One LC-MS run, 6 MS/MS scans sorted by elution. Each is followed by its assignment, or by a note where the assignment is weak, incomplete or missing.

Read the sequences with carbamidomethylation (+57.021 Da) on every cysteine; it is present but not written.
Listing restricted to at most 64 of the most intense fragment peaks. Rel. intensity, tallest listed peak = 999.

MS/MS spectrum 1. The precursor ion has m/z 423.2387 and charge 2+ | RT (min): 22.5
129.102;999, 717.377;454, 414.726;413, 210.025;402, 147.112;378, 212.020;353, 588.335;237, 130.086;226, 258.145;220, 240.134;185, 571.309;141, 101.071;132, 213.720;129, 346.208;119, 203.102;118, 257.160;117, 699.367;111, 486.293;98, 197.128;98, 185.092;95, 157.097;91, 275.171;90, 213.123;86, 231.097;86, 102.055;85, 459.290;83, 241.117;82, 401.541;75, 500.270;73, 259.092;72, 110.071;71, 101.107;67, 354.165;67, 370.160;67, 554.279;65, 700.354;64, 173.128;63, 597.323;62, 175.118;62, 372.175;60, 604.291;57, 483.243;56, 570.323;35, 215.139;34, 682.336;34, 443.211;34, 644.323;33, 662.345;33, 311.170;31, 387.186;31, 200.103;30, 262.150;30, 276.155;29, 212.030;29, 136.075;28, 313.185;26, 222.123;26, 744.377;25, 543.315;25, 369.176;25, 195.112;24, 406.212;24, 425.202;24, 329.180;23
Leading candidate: KELQ(deam)AAGK
Match confidence: 0.50
Also possible: KEQ(deam)LAAGK (confidence 0.50)
The peaks leave doubt about the order of one residue pair.
Marked peaks (top candidate):
| m/z | ion |
|---|---|
| 101.107 | a1 |
| 102.055 | imm. E |
| 129.102 | y1-H2O |
| 130.086 | y1-NH3 |
| 147.112 | y1 |
| 200.103 | internal-AAG |
| 240.134 | b2-H2O |
| 241.117 | b2-NH3 |
| 257.160 | y3-H2O |
| 258.145 | b2 |
| 275.171 | y3 |
| 329.180 | y4-NH3 |
| 346.208 | y4 |
| 354.165 | internal-ELQ(deam)-H2O |
| 372.175 | internal-ELQ(deam) |
| 414.726 | parent-NH3(2+) |
| 443.211 | internal-ELQ(deam)A |
| 483.243 | b4-NH3 |
| 500.270 | b4 |
| 543.315 | a5 |
| 554.279 | b5-NH3 |
| 571.309 | b5 |
| 588.335 | y6 |
| 682.336 | b7-NH3 |
| 699.367 | b7 |
| 700.354 | y7-NH3 |
| 717.377 | y7 |

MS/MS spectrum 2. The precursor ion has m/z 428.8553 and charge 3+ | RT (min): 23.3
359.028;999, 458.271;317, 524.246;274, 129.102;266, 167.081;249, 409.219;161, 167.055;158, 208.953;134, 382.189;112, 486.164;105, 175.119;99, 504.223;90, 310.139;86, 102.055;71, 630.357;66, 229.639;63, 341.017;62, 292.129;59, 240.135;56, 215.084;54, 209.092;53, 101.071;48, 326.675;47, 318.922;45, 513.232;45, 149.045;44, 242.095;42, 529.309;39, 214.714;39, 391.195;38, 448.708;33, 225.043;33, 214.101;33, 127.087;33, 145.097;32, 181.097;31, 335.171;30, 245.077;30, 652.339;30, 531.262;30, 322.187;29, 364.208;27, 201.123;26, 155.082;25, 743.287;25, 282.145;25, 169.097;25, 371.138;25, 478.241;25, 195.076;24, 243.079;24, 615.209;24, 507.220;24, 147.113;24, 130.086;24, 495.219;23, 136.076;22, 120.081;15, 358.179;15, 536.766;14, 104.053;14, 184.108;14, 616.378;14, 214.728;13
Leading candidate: QMEDEKN(deam)SFR
Match confidence: 0.99
PTMs: deamidation on N7
Explained intensity: 28%
Cleavages seen: 8 of 9
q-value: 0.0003
Protein's organism: Mus musculus
Marked peaks:
| m/z | ion |
|---|---|
| 101.071 | a1 |
| 102.055 | imm. E |
| 104.053 | imm. M |
| 120.081 | imm. F |
| 175.119 | y1 |
| 242.095 | b2-H2O |
| 243.079 | b2-NH3 |
| 322.187 | y2 |
| 326.675 | y5(2+) |
| 371.138 | b3-H2O |
| 382.189 | y6-H2O(2+) |
| 391.195 | y6(2+) |
| 409.219 | y3 |
| 448.708 | y7(2+) |
| 486.164 | b4-H2O |
| 504.223 | y8-H2O(2+) |
| 507.220 | y4-NH3 |
| 513.232 | y8(2+) |
| 524.246 | y4 |
| 615.209 | b5-H2O |
| 652.339 | y5 |

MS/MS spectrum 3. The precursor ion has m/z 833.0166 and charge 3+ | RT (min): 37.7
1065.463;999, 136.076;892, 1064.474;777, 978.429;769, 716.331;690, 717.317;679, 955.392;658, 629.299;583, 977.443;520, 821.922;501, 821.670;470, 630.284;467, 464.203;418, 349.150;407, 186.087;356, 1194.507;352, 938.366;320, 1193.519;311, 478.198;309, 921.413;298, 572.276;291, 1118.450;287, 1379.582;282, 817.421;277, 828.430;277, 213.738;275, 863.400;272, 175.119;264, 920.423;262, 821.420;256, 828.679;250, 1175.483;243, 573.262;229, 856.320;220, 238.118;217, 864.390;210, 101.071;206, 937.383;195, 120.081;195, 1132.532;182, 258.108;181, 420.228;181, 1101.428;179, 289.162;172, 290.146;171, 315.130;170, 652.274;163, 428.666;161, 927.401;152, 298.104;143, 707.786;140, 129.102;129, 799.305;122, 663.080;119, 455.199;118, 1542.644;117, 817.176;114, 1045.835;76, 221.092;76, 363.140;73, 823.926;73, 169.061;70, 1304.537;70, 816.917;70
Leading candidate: QDHPSSM(ox)GVYGQ(deam)ESGGFSGPGENR
Match confidence: 0.65
Also possible: QDHPSSM(ox)GVYGQESGGFSGPGEN(deam)R (confidence 0.20); QDHPSSM(ox)GVYGQESGGFSGPGENR isolated at M+1 (confidence 0.10)
Protein's organism: Mus musculus
Marked peaks (top candidate):
| m/z | ion |
|---|---|
| 101.071 | a1 |
| 120.081 | imm. F |
| 136.076 | imm. Y |
| 175.119 | y1 |
| 221.092 | internal-YG |
| 238.118 | y4(2+) |
| 289.162 | y2 |
| 349.150 | internal-SGGF |
| 363.140 | b3-H2O |
| 428.666 | b8(2+) |
| 572.276 | y5 |
| 629.299 | y6 |
| 652.274 | b6 |
| 716.331 | y7 |
| 799.305 | b7 |
| 856.320 | b8 |
| 863.400 | y8 |
| 920.423 | y9 |
| 927.401 | a9 |
| 937.383 | b9-H2O |
| 938.366 | b9-NH3 |
| 955.392 | b9 |
| 977.443 | y10 |
| 1064.474 | y11 |
| 1101.428 | b10-NH3 |
| 1118.450 | b10 |
| 1175.483 | b11 |
| 1193.519 | y12 |
| 1379.582 | y14 |
| 1542.644 | y15 |

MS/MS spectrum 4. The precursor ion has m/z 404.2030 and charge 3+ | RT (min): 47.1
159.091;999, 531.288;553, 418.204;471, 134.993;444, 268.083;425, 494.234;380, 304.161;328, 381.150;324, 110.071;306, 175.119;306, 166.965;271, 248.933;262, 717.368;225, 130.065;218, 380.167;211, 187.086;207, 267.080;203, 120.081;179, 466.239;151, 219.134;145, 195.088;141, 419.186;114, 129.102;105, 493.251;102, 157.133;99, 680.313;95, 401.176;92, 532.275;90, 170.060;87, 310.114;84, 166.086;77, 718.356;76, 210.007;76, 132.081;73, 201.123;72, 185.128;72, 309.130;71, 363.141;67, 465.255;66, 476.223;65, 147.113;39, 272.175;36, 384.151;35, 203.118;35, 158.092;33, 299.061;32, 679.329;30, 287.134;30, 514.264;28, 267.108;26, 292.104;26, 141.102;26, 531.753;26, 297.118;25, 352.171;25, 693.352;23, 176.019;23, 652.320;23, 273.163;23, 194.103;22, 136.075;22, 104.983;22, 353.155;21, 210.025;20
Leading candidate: HGN(deam)ALWLNER
Match confidence: 0.98
PTMs: deamidation on N3
Explained intensity: 55%
Cleavages seen: 8 of 9
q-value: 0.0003
Protein's organism: Mus musculus
Marked peaks:
| m/z | ion |
|---|---|
| 110.071 | imm. H |
| 157.133 | internal-AL-CO |
| 158.092 | y1-NH3 |
| 159.091 | imm. W |
| 175.119 | y1 |
| 185.128 | internal-AL |
| 195.088 | b2 |
| 287.134 | y2-NH3 |
| 292.104 | b3-H2O |
| 304.161 | y2 |
| 310.114 | b3 |
| 353.155 | a4 |
| 363.141 | b4-H2O |
| 381.150 | b4 |
| 401.176 | y3-NH3 |
| 418.204 | y3 |
| 466.239 | a5 |
| 476.223 | b5-H2O |
| 494.234 | b5 |
| 514.264 | y4-NH3 |
| 531.288 | y4 |
| 652.320 | a6 |
| 680.313 | b6 |
| 717.368 | y5 |

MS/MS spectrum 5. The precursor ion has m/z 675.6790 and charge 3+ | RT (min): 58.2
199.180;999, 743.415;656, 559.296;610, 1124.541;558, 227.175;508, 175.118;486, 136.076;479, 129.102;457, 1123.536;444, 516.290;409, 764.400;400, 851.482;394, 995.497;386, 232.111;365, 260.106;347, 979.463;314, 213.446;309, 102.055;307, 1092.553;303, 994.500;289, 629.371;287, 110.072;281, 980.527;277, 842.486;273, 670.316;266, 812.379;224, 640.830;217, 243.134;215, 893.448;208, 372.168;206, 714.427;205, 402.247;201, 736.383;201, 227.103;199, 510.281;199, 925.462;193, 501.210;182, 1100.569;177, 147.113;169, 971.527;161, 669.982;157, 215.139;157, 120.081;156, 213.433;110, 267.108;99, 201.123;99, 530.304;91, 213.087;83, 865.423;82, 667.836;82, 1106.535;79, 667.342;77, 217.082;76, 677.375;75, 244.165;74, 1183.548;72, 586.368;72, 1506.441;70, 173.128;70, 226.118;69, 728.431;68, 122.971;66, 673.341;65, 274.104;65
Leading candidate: IKNN(deam)DPELEEVNLNNIR
Match confidence: 0.50
Also possible: IKN(deam)NDPELEEVNLNNIR (confidence 0.45)
Localization is not certain.
Protein's organism: Mus musculus
Marked peaks (top candidate):
| m/z | ion |
|---|---|
| 102.055 | imm. E |
| 175.118 | y1 |
| 402.247 | y3 |
| 516.290 | y4 |
| 629.371 | y5 |
| 743.415 | y6 |
| 812.379 | b7 |
| 842.486 | y7 |
| 925.462 | b8 |
| 971.527 | y8 |
| 1100.569 | y9 |
| 1183.548 | b10 |

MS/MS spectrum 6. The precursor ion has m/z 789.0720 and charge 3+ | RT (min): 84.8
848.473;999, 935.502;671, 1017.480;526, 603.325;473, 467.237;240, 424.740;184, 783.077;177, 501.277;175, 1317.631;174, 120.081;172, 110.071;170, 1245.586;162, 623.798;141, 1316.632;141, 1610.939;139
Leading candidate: RGIEFPMADLDALSPIHTPQR isolated at M+1
Match confidence: 0.90
PTMs: none
Explained intensity: 85%
Cleavages seen: 7 of 20
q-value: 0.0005
Protein's organism: Mus musculus
Marked peaks:
| m/z | ion |
|---|---|
| 110.071 | imm. H |
| 120.081 | imm. F |
| 424.740 | y7(2+) |
| 501.277 | y4 |
| 603.325 | b5 |
| 848.473 | y7 |
| 935.502 | y8 |
| 1017.480 | b9 |
| 1245.586 | b11 |
| 1316.632 | b12 |
| 1317.631 | b12 isotope |

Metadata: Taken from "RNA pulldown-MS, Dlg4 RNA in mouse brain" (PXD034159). The sample comes from Mus musculus. The study aims to find brain RNA-binding proteins that prefer m6A-modified RNA. Biotinylated RNA baits from a known m6A site in the Dlg4 (PSD-95) mRNA 3'-UTR, carrying m6A or unmodified A, were used for pulldowns from mouse brain lysate. Enrichment was compared against the A-RNA and no-RNA pulldowns. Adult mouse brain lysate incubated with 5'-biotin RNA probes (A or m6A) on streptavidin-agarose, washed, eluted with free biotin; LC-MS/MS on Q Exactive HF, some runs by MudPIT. Experimental condition: material: brain lysate; extract: RNA pulldown eluate (biotin elution). Enzyme: trypsin. Spectra from Q Exactive HF.